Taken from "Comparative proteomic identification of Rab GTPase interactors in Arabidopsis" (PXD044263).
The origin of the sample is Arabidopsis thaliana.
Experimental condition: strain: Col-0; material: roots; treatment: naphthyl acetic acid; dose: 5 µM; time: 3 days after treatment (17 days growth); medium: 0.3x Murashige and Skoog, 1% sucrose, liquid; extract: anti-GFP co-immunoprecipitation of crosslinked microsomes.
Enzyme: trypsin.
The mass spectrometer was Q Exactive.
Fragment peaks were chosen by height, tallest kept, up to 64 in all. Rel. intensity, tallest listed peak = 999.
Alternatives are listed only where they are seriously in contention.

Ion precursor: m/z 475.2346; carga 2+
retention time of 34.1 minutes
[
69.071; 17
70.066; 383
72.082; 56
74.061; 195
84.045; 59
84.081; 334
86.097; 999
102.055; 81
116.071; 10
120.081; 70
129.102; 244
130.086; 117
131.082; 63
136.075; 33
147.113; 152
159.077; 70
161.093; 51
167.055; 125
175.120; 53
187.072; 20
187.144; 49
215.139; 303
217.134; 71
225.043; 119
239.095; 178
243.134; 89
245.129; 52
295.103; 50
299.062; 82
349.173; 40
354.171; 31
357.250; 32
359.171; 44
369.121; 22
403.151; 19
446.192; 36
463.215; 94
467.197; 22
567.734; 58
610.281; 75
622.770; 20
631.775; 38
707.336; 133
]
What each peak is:
147.11 → y1 +K
349.17 → y3 +SD
463.22 → y4 +N
610.28 → y5 +F
707.34 → y6 +P
354.17 → y6^2
243.13 → b2 +IE
129.10 → y1-H2O
130.09 → y1-NH3
446.19 → y4-NH3
215.14 → a2
217.13 → int. PF-CO
245.13 → int. PF
359.17 → int. PFN
70.07 → immonium P
84.05 → immonium E-H2O
84.08 → immonium K-NH3
86.10 → immonium L/I
102.06 → immonium E
120.08 → immonium F
Rank 1: IEPFNSDK
ID confidence: 99%
Other candidates: n/a
PTMs: none
Calculated mass: 948.4553 Da
Mass error: -0.6 ppm
Observed mass: 948.455 Da